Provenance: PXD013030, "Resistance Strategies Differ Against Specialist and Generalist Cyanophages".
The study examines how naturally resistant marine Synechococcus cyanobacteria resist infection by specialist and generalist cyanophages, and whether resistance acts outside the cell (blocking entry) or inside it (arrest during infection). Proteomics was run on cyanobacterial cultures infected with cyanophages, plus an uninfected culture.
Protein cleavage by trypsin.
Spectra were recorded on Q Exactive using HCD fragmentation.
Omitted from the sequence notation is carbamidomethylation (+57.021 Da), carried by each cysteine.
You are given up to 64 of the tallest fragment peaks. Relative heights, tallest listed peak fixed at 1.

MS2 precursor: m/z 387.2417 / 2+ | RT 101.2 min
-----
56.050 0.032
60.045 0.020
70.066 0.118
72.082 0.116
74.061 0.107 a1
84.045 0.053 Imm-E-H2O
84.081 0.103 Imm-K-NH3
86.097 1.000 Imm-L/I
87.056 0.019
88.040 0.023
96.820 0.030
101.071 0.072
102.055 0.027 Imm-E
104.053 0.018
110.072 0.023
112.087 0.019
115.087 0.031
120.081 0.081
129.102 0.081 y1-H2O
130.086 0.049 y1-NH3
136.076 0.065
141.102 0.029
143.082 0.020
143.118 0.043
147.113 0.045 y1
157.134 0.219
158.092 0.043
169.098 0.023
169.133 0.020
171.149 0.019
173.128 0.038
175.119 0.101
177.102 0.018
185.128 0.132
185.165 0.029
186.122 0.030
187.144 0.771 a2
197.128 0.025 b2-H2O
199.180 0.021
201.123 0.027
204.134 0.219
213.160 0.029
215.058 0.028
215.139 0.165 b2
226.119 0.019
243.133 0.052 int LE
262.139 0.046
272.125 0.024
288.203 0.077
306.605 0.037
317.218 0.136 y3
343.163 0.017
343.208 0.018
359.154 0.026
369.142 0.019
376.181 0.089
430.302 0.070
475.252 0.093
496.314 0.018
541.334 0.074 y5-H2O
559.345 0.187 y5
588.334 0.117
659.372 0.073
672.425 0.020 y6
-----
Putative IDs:
- TILEGLK | probable, 85%
- anything else | outside chance, 15%
Modified residues: none
Chemical formula: C35H64N8O11
Calculated mass: 772.4695 Da
Precursor error: -0.8 ppm
Share of listed intensity explained: 54%
Backbone bonds with an ion: 4 of 6
Precursor neutral mass: 772.469 Da
Stretches of unproven order: L3-E4, G5-L6